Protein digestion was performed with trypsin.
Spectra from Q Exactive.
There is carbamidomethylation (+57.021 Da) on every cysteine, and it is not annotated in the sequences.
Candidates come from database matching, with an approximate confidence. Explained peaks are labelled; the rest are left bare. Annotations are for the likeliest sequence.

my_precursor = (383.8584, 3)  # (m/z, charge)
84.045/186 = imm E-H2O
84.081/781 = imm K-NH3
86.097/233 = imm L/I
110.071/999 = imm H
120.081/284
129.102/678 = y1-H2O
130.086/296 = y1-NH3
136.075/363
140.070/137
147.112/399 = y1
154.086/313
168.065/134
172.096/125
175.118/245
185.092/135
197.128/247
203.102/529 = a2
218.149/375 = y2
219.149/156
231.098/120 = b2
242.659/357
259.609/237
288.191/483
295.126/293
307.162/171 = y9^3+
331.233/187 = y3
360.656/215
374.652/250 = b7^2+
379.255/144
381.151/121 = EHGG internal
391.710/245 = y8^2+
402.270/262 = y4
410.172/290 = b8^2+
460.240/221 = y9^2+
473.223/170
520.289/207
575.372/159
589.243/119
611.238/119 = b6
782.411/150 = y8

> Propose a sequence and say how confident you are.
1) TEHGGEHALAK	0.99